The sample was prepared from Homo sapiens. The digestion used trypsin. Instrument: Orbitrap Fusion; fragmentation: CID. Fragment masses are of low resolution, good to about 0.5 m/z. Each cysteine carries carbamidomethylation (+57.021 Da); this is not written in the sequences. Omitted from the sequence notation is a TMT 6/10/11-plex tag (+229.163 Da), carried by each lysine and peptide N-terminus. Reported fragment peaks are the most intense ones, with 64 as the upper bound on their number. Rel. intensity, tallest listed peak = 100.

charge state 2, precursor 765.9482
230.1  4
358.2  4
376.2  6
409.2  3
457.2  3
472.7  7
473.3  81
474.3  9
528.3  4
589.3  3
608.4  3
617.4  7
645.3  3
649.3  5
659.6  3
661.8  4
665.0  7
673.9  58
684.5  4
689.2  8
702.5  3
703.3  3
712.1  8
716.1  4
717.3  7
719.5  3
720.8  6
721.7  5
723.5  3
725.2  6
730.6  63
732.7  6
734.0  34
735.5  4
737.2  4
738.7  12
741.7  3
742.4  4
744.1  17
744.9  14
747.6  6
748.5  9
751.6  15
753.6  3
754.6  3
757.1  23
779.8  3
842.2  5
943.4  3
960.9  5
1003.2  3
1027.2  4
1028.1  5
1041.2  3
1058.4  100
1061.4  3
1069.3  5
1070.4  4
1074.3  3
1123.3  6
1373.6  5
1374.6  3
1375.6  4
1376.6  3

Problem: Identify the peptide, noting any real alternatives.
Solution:
  QVASNLTDPK, probability 99%

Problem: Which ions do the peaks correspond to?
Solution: 376.2 is y1, 473.3 is y2, 689.2 is y4, 457.2 is b2, 528.3 is b3, 943.4 is b7, 1058.4 is b8, 757.1 is parent-H2O++, 474.3 is y2 isotope

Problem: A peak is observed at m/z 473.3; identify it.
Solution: The peak at m/z 473.3 is the ion y2, which here means the last 2 residues (PK), charge 1+.

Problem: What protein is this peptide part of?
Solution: Spatacsin (SPG11, Q96JI7), residues 1042 to 1051.